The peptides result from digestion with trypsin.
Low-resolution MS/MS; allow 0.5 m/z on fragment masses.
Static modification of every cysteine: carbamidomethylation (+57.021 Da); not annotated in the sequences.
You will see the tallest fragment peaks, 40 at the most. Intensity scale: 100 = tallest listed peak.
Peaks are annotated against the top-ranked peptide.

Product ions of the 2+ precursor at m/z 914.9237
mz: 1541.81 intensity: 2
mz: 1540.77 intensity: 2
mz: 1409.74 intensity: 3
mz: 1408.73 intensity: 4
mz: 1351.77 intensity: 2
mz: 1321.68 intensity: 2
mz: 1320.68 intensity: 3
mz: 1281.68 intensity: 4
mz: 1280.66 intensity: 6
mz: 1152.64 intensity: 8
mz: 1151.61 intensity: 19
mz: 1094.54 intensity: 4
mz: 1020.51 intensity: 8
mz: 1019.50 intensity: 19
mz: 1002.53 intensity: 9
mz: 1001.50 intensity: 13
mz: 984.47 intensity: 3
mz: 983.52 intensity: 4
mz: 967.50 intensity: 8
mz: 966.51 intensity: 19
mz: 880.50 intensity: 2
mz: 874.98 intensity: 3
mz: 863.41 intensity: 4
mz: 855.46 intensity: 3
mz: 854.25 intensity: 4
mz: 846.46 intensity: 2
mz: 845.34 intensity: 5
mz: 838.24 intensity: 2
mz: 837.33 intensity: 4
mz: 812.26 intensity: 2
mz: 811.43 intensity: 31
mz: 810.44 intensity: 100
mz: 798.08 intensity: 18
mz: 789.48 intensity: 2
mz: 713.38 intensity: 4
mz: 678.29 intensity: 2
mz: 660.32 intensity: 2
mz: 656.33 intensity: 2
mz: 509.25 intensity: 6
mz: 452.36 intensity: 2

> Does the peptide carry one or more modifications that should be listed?
Yes, list formylation on K9.

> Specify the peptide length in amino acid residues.
Peptide length = 17 residues.

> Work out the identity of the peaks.
y4	452.36
y5	509.25
y6	656.33
y7	713.38
y8	810.44
y9	966.51
y10	1094.54
y11	1151.61
y12	1280.66
y13	1351.77
y14	1408.73
y15++	798.08
b6	678.29
b8	863.41
b9	1019.50
b12	1320.68
b14	1540.77
b6-H2O	660.32
b8-H2O	845.34
b9-H2O	1001.50
y8 iso1	811.43
y9 iso1	967.50
b9-H2O iso1	1002.53
b9 iso1	1020.51
y11 iso1	1152.64
y12 iso1	1281.68
b12 iso1	1321.68
y14 iso1	1409.74
b14 iso1	1541.81

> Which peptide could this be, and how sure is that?
FSWGAEGQK[+27.9949]PGFGYGGR (confidence 90%)